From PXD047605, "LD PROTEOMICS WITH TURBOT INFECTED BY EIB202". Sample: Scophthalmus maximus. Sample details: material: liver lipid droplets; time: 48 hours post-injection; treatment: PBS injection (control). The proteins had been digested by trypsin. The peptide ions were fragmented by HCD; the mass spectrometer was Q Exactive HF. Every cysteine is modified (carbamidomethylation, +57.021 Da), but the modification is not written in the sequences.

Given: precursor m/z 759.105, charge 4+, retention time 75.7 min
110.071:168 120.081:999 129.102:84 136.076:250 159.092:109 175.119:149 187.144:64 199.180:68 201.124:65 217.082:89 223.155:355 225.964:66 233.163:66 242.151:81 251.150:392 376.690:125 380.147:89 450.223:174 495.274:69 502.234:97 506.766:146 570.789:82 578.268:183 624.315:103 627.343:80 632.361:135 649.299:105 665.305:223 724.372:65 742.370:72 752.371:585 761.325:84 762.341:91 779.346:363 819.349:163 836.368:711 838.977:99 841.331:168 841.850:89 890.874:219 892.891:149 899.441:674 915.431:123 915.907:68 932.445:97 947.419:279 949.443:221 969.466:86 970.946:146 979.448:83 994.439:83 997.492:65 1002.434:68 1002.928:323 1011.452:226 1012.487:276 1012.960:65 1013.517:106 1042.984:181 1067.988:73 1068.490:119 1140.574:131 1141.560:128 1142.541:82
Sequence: HIPFEQFIQLVCHAGCM(ox)IGNSSCGVR
Assignment confidence: 0.99
Modifications: oxidation on M17
Molecular formula: C129H201N39O38S4
Share of listed intensity explained: 74%
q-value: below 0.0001
Neutral mass: 3032.391 Da
Residues whose order the peaks leave open: H1-I2, P3-F4, H13-C16, S22-V25
What each peak is: y1 +R (175.119), y5 (578.268), y6 +S (665.305), y7 +N (779.346), y8 +G (836.368), y9 +I (949.443), y14²⁺ (761.325), y15²⁺ +C (841.331), y16²⁺ +V (890.874), y17²⁺ +L (947.419), y18²⁺ +Q (1011.452), y19²⁺ +I (1067.988), b2 +HI (251.150), b4 +PF (495.274), b5 +E (624.315), b6 +Q (752.371), b6²⁺ (376.690), b7 +F (899.441), b7²⁺ (450.223), b8²⁺ +I (506.766), b9 +Q (1140.574), b9²⁺ (570.789), b10²⁺ +L (627.343), b16²⁺ (969.466), b17²⁺ +M(ox) (1042.984), y8-NH3 (819.349), y18-CH4SO²⁺ (979.448), y18-H2O²⁺ (1002.434), y18-NH3²⁺ (1002.928), a2 (223.155), IQ internal (242.151), PFEQ internal (502.234), PFEQF internal (649.299), imm(H) (110.071), imm(F) (120.081), y19²⁺+i (1068.490)